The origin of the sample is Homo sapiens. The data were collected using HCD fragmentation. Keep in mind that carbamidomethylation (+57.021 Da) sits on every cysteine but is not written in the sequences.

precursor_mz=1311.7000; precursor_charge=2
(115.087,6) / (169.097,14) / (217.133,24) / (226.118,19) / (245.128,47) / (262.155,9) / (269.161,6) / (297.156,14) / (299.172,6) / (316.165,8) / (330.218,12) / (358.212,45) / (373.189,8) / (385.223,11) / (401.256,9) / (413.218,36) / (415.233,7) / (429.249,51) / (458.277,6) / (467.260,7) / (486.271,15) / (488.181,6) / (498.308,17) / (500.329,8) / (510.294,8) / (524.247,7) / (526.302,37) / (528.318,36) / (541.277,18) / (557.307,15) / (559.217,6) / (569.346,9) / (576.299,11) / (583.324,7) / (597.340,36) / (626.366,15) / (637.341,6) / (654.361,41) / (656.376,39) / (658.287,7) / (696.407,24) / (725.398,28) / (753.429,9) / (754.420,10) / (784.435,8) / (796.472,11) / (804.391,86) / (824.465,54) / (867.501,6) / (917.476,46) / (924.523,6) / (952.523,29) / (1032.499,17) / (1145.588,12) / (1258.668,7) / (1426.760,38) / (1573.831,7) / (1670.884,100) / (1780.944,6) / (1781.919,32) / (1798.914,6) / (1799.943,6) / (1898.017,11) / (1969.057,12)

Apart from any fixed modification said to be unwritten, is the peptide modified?
None to report.

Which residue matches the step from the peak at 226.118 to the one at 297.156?
The residue mass of alanine (A) is 71.037, which matches the gap of 71.038.

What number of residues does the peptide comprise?
26 residues in total.

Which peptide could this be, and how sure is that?
GAPAPFIAVQPFPALLDLPMGSDAVK (high, 99%)

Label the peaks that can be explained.
1670.88 y16, 804.39 y8, 824.47 b9, 429.25 int(APFI), 245.13 int(PF), 917.48 y9, 358.21 int(PFI), 654.36 b7, 656.38 int(PFIAVQ), 1426.76 y14, 526.30 int(PAPFI), 597.34 int(PAPFIA), 528.32 int(PFIAV), 413.22 int(PAPF), 1781.92 y17-NH3, 952.52 b10, 725.40 b8, 217.13 int(PF-CO), 226.12 b3, 541.28 b6, 1032.50 y10, 626.37 a7, 297.16 b4, 169.10 int(AP), 1969.06 y19, 1145.59 y11, 576.30 y6, 1898.02 y18, 796.47 a9, 373.19 int(QPF), 510.29 int(PALLD), 316.17 int(APF), 1573.83 y15, 1258.67 y12, 559.22 int(PMGSDA), 1780.94 y17-H2O, 269.16 a4, 924.52 a10, 488.18 int(PMGSD), 299.17 int(AVQ)

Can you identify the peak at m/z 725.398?
For m/z 725.398, the assignment is b8: the first 8 residues (GAPAPFIA), charge 1+.